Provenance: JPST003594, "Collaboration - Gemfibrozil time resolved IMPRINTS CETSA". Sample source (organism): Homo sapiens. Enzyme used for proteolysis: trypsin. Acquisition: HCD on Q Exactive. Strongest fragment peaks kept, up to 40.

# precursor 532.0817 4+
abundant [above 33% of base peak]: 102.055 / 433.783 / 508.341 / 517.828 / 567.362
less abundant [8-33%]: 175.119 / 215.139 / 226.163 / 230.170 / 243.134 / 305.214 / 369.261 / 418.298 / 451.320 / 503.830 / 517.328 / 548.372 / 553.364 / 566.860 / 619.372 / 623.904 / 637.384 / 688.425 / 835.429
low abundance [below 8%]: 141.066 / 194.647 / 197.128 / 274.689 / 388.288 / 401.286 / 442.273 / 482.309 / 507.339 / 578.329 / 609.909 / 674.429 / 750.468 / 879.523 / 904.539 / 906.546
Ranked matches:
* [TMTpro]-K[TMTpro]EPAVLELEGK[TMTpro]	99%
Mods: a TMTpro tag on the N-terminus, a TMTpro tag on K1 and a TMTpro tag on K11
Chemical formula: C78[13C]21H168N16[15N]6O27
Monoisotopic mass: 2124.2976 Da
Precursor mass error: +0.0 ppm
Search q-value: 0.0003
Protein match: Adenylyl cyclase-associated protein 1 (CAP1, Q01518)
Location: 317-327
Protein's organism: Homo sapiens
Peak identities:
451.320  y1
226.163  y1^2+
508.341  y2
637.384  y3
750.468  y4
369.261  b1^2+
433.783  b2^2+
482.309  b3^2+
517.828  b4^2+
567.362  b5^2+
623.904  b6^2+
688.425  b7^2+
619.372  y3-H2O
215.139  int. LE-CO
243.134  int. LE
102.055  imm E
305.214  tag ion